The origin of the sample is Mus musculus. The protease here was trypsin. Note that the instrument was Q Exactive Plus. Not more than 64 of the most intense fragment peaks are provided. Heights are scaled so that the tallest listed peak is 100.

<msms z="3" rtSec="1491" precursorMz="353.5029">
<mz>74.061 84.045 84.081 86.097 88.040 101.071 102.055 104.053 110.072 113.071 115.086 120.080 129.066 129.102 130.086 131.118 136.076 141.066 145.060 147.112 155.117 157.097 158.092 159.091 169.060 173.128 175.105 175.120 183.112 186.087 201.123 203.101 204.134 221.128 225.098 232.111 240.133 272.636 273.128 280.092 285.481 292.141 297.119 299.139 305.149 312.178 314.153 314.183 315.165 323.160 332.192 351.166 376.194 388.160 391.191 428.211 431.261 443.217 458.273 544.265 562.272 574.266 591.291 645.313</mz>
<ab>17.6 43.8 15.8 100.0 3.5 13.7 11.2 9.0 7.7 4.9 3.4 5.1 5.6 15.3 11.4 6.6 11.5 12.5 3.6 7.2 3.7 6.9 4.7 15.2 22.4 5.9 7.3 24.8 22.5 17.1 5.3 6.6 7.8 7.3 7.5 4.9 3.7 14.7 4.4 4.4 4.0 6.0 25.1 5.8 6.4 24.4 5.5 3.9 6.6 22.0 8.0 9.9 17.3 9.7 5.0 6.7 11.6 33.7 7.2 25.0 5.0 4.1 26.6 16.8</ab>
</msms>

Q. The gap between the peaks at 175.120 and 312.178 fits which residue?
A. The gap amounts to 137.058; the matching residue is histidine (H) at residue mass 137.059.

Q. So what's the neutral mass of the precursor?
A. The neutral mass is 1057.487 Da, from (m/z − 1.00728) × 3.

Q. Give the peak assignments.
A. Imm-T 74.061; Imm-E-H2O 84.045; Imm-Q 101.071; a(1) 102.055; Imm-M 104.053; Imm-H 110.072; y(1)-NH3 158.092; b(2)-H2O 169.060; y(1) 175.120; y(4)^2+ 272.636; b(3)-H2O 297.119; y(2) 312.178; y(5)-H2O^2+ 314.153; y(5)^2+ 323.160; y(7)-NH3^2+ 428.211; y(3) 443.217; y(4) 544.265; y(5) 645.313

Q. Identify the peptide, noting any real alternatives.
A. EGQVTTMHR (confidence 90%)

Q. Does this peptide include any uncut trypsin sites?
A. Zero.

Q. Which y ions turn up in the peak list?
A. y1, y2, y3, y4 and y5.